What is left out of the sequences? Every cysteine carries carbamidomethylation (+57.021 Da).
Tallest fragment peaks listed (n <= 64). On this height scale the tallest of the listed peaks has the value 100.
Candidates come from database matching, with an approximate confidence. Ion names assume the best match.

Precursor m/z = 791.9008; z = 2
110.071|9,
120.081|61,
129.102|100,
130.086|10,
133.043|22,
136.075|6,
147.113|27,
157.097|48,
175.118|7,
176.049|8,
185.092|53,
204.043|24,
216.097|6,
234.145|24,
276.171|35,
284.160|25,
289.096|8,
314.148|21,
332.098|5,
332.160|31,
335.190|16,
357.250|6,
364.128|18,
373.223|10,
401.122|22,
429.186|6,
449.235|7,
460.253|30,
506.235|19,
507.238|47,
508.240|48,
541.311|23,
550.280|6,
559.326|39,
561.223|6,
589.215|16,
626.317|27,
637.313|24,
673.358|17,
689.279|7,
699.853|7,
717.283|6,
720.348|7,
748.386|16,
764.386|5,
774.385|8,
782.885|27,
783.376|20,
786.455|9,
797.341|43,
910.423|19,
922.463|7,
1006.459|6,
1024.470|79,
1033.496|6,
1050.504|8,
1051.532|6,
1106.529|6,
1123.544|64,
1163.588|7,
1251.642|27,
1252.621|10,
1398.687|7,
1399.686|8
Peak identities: 147.113 -> y1, 234.145 -> y2, 335.190 -> y3, 449.235 -> y4, 550.280 -> y5, 637.313 -> y6, 797.341 -> y7, 910.423 -> y8, 1024.470 -> y9, 1123.544 -> y10, 1251.642 -> y11, 626.317 -> y11(2+), 1398.687 -> y12, 699.853 -> y12(2+), 748.386 -> y13(2+), 185.092 -> b2, 332.160 -> b3, 460.253 -> b4, 559.326 -> b5, 673.358 -> b6, 786.455 -> b7, 1033.496 -> b9, 129.102 -> y1-H2O, 130.086 -> y1-NH3, 1006.459 -> y9-H2O, 1106.529 -> y10-NH3, 314.148 -> b3-H2O, 541.311 -> b5-H2O, 157.097 -> a2, 782.885 -> p-H2O(2+), 783.376 -> p-NH3(2+), 216.097 -> internal TN, 276.171 -> internal FK, 373.223 -> internal PFK, 120.081 -> Imm-F, 133.043 -> Imm-C(cam), 1399.686 -> y12 M+1
Possible sequences: {"SPFKVNICSTNTSK": "confident"}
Intensity explained: 74%
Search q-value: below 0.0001
Protein match: Calponin-homology (CH) domain-containing protein (NEMVEDRAFT_v1g239614, A7RNL3)
Location: 1183-1196
Taxon: Nematostella vectensis
Order not shown by the fragments: none

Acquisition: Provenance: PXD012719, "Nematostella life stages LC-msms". The analysed material came from Nematostella vectensis. Protein cleavage by trypsin. Instrument = Q Exactive; fragmentation = HCD.